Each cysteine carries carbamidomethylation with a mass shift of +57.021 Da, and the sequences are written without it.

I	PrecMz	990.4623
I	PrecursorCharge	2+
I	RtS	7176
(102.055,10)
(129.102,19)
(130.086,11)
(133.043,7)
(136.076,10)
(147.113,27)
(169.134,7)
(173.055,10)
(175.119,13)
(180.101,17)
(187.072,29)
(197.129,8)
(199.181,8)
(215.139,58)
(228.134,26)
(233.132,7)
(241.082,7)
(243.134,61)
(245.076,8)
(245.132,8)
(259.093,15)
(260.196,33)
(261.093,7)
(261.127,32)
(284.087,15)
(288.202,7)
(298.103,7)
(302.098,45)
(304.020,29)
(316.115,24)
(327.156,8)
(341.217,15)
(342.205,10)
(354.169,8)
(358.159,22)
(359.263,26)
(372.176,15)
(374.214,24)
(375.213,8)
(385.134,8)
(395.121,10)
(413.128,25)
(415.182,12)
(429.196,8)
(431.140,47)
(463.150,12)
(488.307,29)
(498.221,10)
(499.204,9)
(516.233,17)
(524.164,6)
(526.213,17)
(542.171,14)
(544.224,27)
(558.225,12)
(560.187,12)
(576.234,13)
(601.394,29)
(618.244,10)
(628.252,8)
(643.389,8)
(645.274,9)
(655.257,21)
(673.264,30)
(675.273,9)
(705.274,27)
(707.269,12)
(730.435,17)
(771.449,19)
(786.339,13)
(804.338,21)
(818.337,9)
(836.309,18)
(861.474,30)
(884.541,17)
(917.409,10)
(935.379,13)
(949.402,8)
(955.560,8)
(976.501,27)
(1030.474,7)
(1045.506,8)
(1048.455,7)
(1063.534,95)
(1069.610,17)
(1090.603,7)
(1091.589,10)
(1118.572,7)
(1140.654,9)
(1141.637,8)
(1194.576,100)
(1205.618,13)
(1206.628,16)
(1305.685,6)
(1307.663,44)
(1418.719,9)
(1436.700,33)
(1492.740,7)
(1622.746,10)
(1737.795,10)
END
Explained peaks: y1+ +K = 147.113; y2+ +L = 260.196; y3+ +V = 359.263; y4+ +E = 488.307; y5+ +L = 601.394; y6+ +E = 730.435; y7+ +M = 861.474; y8+ +D = 976.501; y9+ +S = 1063.534; y10+ +M = 1194.576; y11+ +L = 1307.663; y12+ +E = 1436.700; y14+ +GE = 1622.746; y15+ +N(+0.98) = 1737.795; b2+ +IE = 243.134; b3+ +N(+0.98) = 358.159; b4+ +G = 415.182; b5+ +E = 544.224; b6+ +E = 673.264; b7+ +L = 786.339; y1-H2O+ = 129.102; y1-NH3+ = 130.086; b5-H2O+ = 526.213; b6-H2O+ = 655.257; a2+ = 215.139; a5+ = 516.233; a6+ = 645.274; internal N(+0.98)G = 173.055; internal GE = 187.072; internal EE-H2O = 241.082; internal EN(+0.98) = 245.076; internal LM = 245.132; internal EE = 259.093; internal ME = 261.093; internal EN(+0.98)G-H2O = 284.087; internal GEE-H2O = 298.103; internal EN(+0.98)G = 302.098; internal GEE = 316.115; internal LEV = 342.205; internal EEL = 372.176; internal GEEL = 429.196; internal EN(+0.98)GE = 431.140; internal SDME = 463.150; immonium E = 102.055
Candidates:
- IEN(+0.98)GEELMSDMELEVLK, almost certain
Modified residues: deamidation on N3
Monoisotopic mass: 1978.9115 Da
Error: -0.7 ppm
Share of listed intensity explained: 62%
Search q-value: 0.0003
Source protein: DUF465 domain-containing protein (HCBAA847_2110, A0AAI8QHS5)
Residues: 36-52
Protein's organism: Helicobacter cinaedi
Stretches of unproven order: I1-E2

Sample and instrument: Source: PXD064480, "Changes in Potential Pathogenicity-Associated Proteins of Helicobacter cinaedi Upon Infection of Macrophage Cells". The sample was sourced from Helicobacter cinaedi CCUG 18818 = ATCC BAA-847. Conditions of this sample: strain: ATCC BAA-847. The proteins had been digested by trypsin. Instrument: Q Exactive HF.